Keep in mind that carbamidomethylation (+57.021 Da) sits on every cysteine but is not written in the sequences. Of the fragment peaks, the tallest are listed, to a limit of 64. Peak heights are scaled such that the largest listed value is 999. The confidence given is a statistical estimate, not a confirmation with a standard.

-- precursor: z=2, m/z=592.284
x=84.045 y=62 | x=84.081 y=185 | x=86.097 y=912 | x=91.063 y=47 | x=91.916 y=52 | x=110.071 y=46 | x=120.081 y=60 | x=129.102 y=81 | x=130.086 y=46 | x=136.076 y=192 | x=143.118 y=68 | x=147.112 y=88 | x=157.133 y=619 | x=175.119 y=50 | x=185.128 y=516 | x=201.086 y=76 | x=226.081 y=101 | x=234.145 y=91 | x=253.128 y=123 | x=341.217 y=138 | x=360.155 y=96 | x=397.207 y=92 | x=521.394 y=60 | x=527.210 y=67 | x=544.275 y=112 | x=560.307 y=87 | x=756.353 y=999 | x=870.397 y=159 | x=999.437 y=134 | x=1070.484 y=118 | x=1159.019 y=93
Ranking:
- LAENPDFYSK	almost certain
Mods: none
Calculated monoisotopic mass: 1182.5557 Da
Precursor neutral mass: 1182.553 Da
Fragment assignments: y6 756.35 | imm. L/I 86.10 | a2 157.13 | b2 185.13 | imm. Y 136.08 | imm. K-NH3 84.08 | y7 870.40 | y8 999.44 | y9 1070.48 | y4 544.28 | internal-PDF 360.16 | y3 397.21 | y2 234.15 | y1 147.11 | y1-H2O 129.10 | internal-AE 201.09 | imm. E-H2O 84.05 | imm. F 120.08 | y1-NH3 130.09

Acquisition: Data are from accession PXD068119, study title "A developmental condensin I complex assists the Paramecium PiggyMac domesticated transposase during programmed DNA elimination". Organism: Paramecium tetraurelia. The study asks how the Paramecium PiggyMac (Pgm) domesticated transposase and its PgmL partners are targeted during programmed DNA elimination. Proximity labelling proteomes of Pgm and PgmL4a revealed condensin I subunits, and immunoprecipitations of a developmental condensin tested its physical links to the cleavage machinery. Digestion of the proteins employed trypsin. Acquisition was done on timsTOF Pro 2.